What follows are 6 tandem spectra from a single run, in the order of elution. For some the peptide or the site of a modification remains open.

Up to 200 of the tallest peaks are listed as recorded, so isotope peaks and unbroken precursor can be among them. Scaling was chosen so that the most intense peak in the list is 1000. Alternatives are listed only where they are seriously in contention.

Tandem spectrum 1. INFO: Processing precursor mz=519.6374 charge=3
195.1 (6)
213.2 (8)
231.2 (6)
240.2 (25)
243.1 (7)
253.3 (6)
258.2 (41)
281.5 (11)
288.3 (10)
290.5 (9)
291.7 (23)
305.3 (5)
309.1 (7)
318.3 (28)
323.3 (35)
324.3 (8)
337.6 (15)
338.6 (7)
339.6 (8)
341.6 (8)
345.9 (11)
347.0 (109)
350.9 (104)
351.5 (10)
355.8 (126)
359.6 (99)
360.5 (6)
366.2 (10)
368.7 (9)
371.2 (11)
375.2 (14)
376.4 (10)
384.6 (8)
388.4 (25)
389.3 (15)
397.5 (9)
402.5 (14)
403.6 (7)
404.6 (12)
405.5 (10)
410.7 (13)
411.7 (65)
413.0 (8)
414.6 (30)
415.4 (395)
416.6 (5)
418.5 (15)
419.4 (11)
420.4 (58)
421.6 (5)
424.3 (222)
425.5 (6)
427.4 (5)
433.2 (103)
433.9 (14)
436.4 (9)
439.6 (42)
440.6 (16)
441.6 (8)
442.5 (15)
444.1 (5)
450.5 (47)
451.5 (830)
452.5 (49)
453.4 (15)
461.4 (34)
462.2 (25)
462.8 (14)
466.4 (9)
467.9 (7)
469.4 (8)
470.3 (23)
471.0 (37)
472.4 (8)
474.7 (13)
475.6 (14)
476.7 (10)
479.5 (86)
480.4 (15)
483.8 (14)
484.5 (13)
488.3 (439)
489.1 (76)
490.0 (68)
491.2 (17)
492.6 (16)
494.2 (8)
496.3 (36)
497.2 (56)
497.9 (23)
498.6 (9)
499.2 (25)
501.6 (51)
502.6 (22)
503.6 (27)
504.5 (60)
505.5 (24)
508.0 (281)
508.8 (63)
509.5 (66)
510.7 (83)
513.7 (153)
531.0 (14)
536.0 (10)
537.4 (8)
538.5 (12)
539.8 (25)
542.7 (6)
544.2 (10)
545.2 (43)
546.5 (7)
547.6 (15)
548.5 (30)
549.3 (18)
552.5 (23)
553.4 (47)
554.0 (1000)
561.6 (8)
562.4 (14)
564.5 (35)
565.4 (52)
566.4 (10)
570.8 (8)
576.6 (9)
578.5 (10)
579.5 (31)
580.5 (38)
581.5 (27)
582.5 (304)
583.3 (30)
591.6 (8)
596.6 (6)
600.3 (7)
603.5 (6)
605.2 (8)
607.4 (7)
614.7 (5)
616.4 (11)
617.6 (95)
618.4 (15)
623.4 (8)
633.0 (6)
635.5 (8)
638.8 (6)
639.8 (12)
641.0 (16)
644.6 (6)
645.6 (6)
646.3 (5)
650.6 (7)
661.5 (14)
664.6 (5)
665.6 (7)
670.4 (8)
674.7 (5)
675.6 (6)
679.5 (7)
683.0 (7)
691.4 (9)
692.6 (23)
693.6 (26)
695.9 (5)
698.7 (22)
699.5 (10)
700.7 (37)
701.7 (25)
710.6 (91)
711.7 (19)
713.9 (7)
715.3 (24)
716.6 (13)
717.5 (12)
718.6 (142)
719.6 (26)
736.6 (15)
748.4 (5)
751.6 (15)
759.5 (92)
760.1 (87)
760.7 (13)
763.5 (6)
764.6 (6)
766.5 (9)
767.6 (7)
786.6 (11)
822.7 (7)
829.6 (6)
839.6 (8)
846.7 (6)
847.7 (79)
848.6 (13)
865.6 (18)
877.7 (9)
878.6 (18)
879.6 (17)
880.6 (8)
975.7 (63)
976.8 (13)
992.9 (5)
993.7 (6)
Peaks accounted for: y1 +K(+304.21) 451.5; y2 +M 582.5; y3 +Q 710.6; y3++ 355.8; y4++ +E 420.4; y5++ +T 471.0; b2 +(+304.21)-AQ 504.5; b3 +L 617.6; b4 +T 718.6; b4++ 359.6; b5 +E 847.7; b5++ 424.3; b6 +Q 975.7; b6++ 488.3; b7++ +M 554.0; y2-H2O 564.5; y3-H2O 692.6; b4-H2O++ 350.9; b5-H2O++ 415.4; b6-H2O++ 479.5; p-H2O+++ 513.7; y1 13C 452.5; b2 13C 505.5; y2 13C 583.3; b3 13C 618.4; y3 13C 711.7; b4 13C 719.6; b5 13C 848.6; b6 13C 976.8
ID: (+304.21)-AQLTEQMK(+304.21) - 0.95
Formula: C55[13C]14H119N13[15N]4O20S; Explained intensity: 58%

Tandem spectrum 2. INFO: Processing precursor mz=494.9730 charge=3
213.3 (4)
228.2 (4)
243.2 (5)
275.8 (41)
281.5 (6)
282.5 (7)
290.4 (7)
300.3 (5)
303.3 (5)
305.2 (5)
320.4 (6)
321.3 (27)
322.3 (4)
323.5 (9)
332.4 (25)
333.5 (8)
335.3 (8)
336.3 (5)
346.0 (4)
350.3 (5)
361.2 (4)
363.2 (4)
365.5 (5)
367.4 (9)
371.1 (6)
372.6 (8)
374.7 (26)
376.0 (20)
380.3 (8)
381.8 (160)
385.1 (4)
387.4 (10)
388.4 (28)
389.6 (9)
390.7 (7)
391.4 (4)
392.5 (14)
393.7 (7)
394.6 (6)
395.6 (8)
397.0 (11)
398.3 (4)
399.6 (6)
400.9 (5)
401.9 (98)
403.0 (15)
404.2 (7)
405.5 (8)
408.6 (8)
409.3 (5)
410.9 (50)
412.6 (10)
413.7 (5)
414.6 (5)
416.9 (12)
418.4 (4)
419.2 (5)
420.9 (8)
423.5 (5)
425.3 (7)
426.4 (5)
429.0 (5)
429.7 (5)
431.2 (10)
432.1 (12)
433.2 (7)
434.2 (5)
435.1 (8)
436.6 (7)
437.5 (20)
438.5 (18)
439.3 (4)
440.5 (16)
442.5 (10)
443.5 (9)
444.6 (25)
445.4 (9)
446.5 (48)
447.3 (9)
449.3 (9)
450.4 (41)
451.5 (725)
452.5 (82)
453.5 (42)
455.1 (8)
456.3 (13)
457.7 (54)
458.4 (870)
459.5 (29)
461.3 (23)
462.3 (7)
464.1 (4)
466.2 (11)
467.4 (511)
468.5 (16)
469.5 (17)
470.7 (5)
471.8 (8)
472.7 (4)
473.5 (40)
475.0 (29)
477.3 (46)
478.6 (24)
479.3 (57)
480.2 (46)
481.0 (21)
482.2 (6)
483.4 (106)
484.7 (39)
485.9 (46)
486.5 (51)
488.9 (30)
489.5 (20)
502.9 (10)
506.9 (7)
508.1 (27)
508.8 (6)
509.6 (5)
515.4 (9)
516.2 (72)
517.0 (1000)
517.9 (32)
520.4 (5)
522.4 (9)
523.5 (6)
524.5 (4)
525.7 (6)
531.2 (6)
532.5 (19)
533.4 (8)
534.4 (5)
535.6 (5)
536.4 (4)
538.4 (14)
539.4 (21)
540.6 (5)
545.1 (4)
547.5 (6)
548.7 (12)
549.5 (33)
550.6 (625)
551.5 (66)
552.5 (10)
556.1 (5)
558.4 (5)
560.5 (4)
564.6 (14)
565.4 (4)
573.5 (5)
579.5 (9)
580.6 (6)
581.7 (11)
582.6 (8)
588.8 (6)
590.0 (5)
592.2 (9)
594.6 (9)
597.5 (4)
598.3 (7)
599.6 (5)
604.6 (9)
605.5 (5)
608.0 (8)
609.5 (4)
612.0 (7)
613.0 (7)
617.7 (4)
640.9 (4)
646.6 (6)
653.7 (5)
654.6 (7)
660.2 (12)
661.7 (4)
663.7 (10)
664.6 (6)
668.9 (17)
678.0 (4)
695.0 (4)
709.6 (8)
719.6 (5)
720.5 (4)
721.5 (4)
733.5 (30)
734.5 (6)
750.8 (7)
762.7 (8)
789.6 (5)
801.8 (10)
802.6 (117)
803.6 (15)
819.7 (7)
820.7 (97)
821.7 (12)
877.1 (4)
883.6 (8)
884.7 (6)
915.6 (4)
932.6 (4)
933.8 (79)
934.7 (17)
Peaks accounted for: y1 +K(+304.21) 451.5; y2 +V 550.6; y4++ +VL 381.8; b2 +(+304.21)-AT 477.3; b5 +EDV 820.7; b5++ 410.9; b6 +L 933.8; b6++ 467.4; b7++ +V 517.0; b5-H2O 802.6; b5-H2O++ 401.9; b6-H2O++ 458.4; y1 13C 452.5; y2 13C 551.5; b5-H2O 13C 803.6; b5 13C 821.7; b6 13C 934.7
ID: (+304.21)-ATEDVLVK(+304.21) - 0.85
Formula: C54[13C]14H117N11[15N]4O20; Explained intensity: 67%

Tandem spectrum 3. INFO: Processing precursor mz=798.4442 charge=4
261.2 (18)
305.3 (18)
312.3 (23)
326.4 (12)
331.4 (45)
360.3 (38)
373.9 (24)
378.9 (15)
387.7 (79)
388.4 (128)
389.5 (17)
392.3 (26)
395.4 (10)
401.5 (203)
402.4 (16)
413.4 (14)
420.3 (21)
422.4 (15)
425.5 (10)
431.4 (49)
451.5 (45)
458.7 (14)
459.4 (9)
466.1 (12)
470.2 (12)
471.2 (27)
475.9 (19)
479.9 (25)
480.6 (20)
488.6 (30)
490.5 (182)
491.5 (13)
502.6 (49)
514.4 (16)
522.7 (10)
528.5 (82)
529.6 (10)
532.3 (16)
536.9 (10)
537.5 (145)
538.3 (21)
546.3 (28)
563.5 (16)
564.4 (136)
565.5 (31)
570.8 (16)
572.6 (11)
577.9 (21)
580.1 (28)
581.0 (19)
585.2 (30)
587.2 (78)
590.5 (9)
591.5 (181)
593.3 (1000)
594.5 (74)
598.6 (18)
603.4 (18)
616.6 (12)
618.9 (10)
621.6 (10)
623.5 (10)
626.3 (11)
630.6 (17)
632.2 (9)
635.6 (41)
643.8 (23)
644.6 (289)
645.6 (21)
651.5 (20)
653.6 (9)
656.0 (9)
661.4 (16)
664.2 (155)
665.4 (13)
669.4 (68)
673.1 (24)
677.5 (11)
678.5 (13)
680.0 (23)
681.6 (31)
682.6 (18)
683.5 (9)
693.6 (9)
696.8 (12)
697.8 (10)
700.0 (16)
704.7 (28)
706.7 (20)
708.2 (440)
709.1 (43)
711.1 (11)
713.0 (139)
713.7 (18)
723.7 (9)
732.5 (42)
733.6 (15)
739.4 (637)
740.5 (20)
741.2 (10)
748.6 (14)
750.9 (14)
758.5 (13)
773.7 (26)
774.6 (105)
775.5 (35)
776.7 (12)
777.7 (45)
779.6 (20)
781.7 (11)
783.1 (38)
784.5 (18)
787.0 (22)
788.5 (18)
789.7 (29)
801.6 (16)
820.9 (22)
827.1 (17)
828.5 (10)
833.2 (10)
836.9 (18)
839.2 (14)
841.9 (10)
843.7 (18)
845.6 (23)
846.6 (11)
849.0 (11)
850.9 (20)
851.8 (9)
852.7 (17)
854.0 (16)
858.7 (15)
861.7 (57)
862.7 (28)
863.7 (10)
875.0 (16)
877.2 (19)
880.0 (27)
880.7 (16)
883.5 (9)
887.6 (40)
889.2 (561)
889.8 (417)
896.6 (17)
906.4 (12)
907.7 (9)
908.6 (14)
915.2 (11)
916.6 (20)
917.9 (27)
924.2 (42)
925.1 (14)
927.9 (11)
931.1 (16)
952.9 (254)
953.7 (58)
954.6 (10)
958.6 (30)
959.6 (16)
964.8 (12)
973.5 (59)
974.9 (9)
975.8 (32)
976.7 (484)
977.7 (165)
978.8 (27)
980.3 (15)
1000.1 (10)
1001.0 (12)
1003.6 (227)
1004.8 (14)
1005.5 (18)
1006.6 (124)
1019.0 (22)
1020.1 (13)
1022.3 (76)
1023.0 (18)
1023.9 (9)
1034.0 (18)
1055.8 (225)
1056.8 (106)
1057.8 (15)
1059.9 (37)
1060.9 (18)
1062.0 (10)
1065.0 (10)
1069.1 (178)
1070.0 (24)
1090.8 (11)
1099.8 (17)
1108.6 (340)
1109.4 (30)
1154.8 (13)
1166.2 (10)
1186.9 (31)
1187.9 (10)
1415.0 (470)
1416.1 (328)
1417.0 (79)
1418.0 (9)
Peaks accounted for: y6 732.5; y7 +L 845.6; y9 +PL 1055.8; y9++ 528.5; y12 +PYV 1415.0; y12++ 708.2; y13++ +K(+304.21) 924.2; y14++ +G 952.9; y17++ +PIT 1108.6; y17+++ 739.4; b1 +(+304.21)-D 420.3; b3 +SG 564.4; b5 +PL 774.6; b6 +S 861.7; b7 +D 976.7; b8++ +P 537.5; b9 +I 1186.9; b12++ +TGK(+304.21) 889.2; b3 13C 565.5; y6 13C 733.6; b5 13C 775.5; y7 13C 846.6; b6 13C 862.7; b7 13C 977.7; y9 13C 1056.8; b9 13C 1187.9; y12 13C 1416.1
ID: (+304.21)-DSGPLSDPITGK(+304.21)PYVPLLEAEEVR - 0.99
Formula: C131[13C]14H234N30[15N]4O45; Explained intensity: 42%

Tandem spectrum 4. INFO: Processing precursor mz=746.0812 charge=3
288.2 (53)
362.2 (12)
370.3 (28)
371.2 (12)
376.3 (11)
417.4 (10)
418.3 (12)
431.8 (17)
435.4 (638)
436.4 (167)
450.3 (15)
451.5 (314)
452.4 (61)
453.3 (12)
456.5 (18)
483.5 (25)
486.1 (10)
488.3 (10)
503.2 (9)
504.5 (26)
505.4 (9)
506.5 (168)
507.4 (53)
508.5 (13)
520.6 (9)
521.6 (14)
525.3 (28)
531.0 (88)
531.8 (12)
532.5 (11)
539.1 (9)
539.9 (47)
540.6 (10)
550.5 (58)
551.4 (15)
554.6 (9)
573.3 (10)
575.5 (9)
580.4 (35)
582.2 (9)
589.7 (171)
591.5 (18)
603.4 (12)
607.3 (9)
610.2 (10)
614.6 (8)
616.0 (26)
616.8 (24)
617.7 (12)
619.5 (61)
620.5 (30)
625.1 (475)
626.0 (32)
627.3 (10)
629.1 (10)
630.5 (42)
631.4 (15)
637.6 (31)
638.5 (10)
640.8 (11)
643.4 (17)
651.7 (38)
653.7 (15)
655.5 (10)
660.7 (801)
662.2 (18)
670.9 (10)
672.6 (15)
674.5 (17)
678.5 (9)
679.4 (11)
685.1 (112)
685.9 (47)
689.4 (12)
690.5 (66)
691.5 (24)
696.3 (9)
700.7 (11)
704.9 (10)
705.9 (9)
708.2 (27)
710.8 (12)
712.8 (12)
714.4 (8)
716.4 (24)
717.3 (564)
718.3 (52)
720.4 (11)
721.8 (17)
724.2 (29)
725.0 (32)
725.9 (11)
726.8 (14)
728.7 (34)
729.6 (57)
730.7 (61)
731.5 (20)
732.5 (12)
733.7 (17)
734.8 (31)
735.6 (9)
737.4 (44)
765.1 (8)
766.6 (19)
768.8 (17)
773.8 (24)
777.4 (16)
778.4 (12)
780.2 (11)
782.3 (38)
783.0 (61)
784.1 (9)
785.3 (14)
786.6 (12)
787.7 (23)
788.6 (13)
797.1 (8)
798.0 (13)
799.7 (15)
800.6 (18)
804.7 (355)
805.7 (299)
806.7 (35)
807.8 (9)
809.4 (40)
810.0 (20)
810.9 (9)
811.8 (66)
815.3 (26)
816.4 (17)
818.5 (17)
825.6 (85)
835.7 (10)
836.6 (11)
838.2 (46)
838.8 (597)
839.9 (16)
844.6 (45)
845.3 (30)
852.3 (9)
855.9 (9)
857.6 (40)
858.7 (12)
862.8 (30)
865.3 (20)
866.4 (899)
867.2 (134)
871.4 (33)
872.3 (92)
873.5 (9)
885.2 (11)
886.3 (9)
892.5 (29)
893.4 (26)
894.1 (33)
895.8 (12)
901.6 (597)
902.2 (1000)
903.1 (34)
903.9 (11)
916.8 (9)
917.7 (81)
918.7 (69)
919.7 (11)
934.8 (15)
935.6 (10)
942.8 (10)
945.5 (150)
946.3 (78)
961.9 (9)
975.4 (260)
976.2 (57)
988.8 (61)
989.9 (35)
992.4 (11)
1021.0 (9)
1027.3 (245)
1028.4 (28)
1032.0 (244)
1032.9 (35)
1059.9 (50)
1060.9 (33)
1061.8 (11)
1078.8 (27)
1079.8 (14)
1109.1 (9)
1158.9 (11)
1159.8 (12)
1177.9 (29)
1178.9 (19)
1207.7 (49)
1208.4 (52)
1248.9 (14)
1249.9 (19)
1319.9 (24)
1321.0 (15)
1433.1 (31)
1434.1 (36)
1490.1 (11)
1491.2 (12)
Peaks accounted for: y2 +LR 288.2; y3 +F 435.4; y4 +A 506.5; y5 +L 619.5; y7 +GQ 804.7; y8 +I 917.7; y9 +A 988.8; y10 +A 1059.9; b2 +(+304.21)-AQ 504.5; b4 +SV 690.5; b8 1078.8; b9 +V 1177.9; b9++ 589.7; b10++ +A 625.1; b11 +A 1319.9; b11++ 660.7; b12 +I 1433.1; b12++ 717.3; b15++ +GQL 866.4; b16++ +A 901.6; b17++ +F 975.4; b18++ +L 1032.0; b6-H2O 844.6; y3 13C 436.4; b2 13C 505.4; y4 13C 507.4; y5 13C 620.5; b4 13C 691.5; y9 13C 989.9; y10 13C 1060.9; b8 13C 1079.8; b9 13C 1178.9; b11 13C 1321.0
ID: (+304.21)-AQSVGDSEVAAIGQLAFLR - 0.90
Formula: C92[13C]7H163N25[15N]2O31; Explained intensity: 49%

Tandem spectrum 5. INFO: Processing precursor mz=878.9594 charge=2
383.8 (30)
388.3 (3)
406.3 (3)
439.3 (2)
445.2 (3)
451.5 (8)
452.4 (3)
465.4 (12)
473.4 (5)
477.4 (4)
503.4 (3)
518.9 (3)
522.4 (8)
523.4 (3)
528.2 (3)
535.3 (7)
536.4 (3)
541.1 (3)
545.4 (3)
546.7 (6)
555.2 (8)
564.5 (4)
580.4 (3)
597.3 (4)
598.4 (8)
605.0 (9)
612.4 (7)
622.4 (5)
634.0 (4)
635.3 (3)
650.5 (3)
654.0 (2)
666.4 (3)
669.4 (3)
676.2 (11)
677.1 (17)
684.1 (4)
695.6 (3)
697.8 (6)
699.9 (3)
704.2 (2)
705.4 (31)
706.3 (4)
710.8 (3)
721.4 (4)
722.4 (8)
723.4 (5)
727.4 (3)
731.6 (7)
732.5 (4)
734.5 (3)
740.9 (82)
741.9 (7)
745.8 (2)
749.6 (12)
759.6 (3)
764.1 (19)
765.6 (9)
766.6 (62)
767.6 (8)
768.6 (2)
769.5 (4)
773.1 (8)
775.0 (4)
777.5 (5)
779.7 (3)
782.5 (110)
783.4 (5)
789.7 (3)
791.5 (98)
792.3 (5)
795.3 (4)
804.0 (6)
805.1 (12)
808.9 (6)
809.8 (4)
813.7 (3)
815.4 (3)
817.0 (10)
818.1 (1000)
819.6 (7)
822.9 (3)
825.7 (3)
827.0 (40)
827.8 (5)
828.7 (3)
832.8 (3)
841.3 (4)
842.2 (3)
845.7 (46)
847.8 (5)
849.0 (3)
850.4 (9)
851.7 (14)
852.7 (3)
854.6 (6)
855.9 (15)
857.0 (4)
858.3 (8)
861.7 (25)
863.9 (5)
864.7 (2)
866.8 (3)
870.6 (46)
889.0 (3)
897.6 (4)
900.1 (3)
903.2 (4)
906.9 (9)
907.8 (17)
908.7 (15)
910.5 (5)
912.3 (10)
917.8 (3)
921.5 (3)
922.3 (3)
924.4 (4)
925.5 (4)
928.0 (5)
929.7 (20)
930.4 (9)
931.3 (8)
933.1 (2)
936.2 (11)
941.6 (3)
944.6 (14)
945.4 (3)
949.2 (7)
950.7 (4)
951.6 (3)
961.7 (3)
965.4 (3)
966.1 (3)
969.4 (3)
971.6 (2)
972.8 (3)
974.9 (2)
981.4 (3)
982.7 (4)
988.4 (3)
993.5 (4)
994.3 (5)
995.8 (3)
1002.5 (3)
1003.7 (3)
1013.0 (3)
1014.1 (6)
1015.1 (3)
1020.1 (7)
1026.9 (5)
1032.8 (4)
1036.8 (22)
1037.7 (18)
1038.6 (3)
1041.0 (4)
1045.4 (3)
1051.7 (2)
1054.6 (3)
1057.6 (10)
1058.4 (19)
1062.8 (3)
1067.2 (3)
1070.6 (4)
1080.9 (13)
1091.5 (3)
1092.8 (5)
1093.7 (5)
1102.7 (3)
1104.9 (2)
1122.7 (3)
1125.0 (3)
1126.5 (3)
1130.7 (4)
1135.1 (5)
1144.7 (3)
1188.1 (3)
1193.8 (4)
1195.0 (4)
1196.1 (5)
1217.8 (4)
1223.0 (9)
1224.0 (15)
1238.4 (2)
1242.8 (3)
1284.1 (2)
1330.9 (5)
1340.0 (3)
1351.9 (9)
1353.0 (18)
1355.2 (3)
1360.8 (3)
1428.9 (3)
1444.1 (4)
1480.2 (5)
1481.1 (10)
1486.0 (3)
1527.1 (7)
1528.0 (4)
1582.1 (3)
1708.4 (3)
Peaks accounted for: b6 1036.8; b4-NH3 791.5; b4-NH3 13C 792.3; b6 13C 1037.7
ID: (+304.21)-VQYLVEWEGATAS - 0.60

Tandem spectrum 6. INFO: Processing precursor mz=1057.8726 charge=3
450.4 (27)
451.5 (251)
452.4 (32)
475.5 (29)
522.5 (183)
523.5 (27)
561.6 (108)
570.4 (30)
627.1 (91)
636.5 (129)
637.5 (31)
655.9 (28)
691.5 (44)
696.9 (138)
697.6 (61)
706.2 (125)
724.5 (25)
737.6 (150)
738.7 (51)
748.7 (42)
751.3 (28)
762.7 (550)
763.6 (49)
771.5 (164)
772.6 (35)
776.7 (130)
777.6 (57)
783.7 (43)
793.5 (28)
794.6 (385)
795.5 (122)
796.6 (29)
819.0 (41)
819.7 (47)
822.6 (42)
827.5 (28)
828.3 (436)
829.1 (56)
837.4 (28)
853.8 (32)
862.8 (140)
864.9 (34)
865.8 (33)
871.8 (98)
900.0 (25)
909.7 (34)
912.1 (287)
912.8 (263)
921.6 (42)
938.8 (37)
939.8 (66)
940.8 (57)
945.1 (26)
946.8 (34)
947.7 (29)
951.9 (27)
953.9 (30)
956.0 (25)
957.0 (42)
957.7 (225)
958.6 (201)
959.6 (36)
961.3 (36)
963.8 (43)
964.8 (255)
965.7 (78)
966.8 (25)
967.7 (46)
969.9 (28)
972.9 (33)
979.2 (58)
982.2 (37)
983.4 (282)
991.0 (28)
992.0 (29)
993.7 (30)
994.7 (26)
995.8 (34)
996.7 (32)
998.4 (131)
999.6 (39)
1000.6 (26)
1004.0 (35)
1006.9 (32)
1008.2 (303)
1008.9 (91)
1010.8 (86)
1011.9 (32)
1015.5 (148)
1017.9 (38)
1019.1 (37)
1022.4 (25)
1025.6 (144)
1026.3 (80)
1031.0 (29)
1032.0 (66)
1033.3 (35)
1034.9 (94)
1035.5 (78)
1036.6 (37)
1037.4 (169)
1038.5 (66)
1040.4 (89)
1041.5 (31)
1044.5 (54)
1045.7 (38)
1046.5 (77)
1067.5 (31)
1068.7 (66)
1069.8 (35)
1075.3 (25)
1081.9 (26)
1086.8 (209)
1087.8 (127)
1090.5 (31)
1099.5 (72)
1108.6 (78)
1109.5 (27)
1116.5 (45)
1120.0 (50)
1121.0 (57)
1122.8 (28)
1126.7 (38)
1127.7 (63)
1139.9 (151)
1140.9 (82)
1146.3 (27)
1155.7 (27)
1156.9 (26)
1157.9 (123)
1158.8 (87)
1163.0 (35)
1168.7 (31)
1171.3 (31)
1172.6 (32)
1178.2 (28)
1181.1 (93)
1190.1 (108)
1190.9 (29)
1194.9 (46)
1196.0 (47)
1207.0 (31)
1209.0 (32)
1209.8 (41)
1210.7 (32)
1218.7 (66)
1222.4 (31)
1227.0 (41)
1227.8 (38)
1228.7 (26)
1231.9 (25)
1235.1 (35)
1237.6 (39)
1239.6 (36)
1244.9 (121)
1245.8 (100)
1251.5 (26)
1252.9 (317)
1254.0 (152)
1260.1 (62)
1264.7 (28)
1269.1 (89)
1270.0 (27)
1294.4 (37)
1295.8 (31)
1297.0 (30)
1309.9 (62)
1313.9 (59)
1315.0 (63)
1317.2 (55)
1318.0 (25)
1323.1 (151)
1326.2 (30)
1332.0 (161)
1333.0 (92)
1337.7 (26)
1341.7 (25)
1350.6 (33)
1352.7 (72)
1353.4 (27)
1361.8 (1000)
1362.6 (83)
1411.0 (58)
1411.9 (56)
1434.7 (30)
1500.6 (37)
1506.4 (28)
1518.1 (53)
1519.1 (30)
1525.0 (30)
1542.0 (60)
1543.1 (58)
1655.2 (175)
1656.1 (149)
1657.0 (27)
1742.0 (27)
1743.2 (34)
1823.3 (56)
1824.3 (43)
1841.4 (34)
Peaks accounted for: y1 +K(+304.21) 451.5; y2 +A 522.5; y3 +N 636.5; y4 +T 737.6; y5 +G 794.6; y6 +Y 957.7; y7 +E 1086.8; y8 +A 1157.9; y9 +S 1244.9; y10 +S 1332.0; b2 +(+304.21)-AV 475.5; b4 +SE 691.5; b5 +M 822.6; b6 +S 909.7; b7 +T 1010.8; b9 +EI 1252.9; b10 +G 1309.9; b11 +T 1411.0; b12 +M 1542.0; b12++ 771.5; b13 +I 1655.2; b13++ 828.3; b14 +S 1742.0; b14++ 871.8; b16++ +VS 964.8; b17++ +S 1008.2; b22++ 1269.1; y5-H2O 776.7; b12-H2O++ 762.7; b14-H2O++ 862.8; b15-H2O++ 912.1; b18-H2O++ 1034.9; b20-H2O++ 1181.1; b8 or y8-H2O 1139.9; y1 13C 452.4; y2 13C 523.5; y3 13C 637.5; y4 13C 738.7; y5 13C 795.5; b7 13C 1011.9; y7 13C 1087.8; y8 13C 1158.8; y9 13C 1245.8; b9 13C 1254.0; y10 13C 1333.0; b11 13C 1411.9; b12 13C 1543.1; b13 13C 1656.1
ID: (+304.21)-AVSEMSTEIGTMISVSSAEYGTNAK(+304.21) - 0.99
Formula: C122[13C]14H225N29[15N]4O48S2; Explained intensity: 44%

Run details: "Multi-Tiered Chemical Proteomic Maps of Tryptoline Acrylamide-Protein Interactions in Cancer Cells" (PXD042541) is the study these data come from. The sample was obtained from Homo sapiens. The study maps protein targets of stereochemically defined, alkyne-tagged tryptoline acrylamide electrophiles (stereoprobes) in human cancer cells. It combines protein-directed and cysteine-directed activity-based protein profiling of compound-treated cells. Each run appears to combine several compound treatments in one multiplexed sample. Experimental condition: strain: Ramos; material: cells. Proteolysis: trypsin. Precursors were fragmented using CID. Fragment masses are of low resolution, good to about 0.5 m/z.